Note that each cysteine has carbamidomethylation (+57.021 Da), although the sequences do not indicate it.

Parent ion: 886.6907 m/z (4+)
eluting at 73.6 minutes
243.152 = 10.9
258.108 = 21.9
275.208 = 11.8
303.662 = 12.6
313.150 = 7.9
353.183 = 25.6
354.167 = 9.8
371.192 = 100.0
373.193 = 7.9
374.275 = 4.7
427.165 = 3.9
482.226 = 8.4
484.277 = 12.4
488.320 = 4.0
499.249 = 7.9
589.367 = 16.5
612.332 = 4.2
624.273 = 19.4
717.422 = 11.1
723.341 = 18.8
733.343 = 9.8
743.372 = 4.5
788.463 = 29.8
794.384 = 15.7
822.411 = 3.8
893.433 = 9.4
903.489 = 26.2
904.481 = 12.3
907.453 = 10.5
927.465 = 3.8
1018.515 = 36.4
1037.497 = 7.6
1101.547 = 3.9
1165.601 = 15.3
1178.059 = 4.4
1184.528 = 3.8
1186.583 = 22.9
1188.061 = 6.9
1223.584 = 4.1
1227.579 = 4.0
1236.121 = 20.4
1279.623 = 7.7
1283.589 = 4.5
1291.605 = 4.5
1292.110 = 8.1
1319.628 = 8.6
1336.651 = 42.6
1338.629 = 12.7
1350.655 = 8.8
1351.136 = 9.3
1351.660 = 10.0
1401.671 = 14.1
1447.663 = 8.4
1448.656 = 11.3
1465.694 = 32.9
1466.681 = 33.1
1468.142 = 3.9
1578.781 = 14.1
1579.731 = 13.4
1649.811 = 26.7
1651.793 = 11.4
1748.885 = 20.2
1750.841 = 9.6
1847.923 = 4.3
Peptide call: IQELQMTTQVGDNTHVVAIEGNFDDAQTNVKK
ID confidence: high
Alternatives: none found
PTMs: none
Elemental formula: C150H243N43O54S
Calculated mass: 3542.7311 Da
Precursor mass error: +0.7 ppm
Source protein: Threonine synthase (IGS65_007990, A0AAX1K1Z2)
Location: 174-205
Protein's organism: Streptococcus mutans
Measured neutral mass: 3542.734 Da
Residues whose order the peaks leave open: I1-Q2, T8-Q9, G11-H15
Fragment matches: internal-QE 258.11; y(2) 275.21; b(3)-H2O 353.18; b(3)-NH3 354.17; b(3) 371.19; internal-LQM 373.19; y(3) 374.28; b(4) 484.28; y(4) 488.32; internal-QELQ 499.25; y(5) 589.37; b(5) 612.33; y(6) 717.42; y(13) 2+ 733.34; b(6) 743.37; y(7) 788.46; y(8) 903.49; b(8)-H2O 927.47; y(9) 1018.52; y(30) 3+ 1101.55; y(10) 1165.60; y(22)-NH3 2+ 1178.06; y(22) 2+ 1186.58; y(23)-NH3 2+ 1227.58; y(23) 2+ 1236.12; y(11) 1279.62; y(24)-NH3 2+ 1291.61; y(24)-NH3 2+ iso1 1292.11; y(12)-NH3 1319.63; y(12) 1336.65; y(25) 2+ 1350.66; y(13)-H2O 1447.66; y(13)-NH3 1448.66; y(13) 1465.69; y(27) 2+ 1466.68; y(14) 1578.78; y(15) 1649.81; y(30) 2+ 1651.79; y(16) 1748.89; y(17) 1847.92

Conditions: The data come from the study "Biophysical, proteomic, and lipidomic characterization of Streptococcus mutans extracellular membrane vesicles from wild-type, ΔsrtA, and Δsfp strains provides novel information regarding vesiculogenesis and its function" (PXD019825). The specimen is from Streptococcus mutans serotype C. Conditions of this sample: material: cytoplasmic membrane; medium: Terleckyj defined medium; genotype: wild type. Digestion enzyme: trypsin. For these measurements the instrument was Q Exactive HF.